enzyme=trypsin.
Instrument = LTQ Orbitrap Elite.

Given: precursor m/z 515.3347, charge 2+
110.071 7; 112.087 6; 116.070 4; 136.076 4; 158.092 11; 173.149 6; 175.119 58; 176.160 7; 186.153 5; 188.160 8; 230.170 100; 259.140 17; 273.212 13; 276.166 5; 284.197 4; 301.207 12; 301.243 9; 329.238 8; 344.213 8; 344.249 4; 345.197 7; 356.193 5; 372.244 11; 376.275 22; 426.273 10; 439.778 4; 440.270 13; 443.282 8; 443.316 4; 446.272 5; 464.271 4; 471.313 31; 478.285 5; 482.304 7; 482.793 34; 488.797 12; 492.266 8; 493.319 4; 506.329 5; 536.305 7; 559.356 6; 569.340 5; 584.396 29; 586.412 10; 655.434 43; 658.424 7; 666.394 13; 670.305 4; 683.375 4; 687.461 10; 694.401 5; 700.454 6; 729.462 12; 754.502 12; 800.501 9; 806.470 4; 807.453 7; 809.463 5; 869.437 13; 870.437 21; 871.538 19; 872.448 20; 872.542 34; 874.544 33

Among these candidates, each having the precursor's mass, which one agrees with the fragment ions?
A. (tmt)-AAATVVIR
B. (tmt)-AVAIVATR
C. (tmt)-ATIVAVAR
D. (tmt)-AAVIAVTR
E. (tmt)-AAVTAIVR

Answer: D
How many b and y ions match? 6 for A, 9 for B, 3 for C, 12 for D and 7 for E.

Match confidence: firm
Marked peaks: 230.170 = intact tag; 175.119 = y1; 655.434 = b5; 471.313 = b3; 584.396 = b4; 259.140 = y2-NH3; 273.212 = a1; 729.462 = y7; 301.207 = b1; 754.502 = b6; 372.244 = b2; 158.092 = y1-NH3; 658.424 = y6; 112.087 = immonium R-NH3; 559.356 = y5; 446.272 = y4; 276.166 = y2; 506.329 = parent-H2O++; 284.197 = internal AVI; 344.249 = a2; 443.316 = a3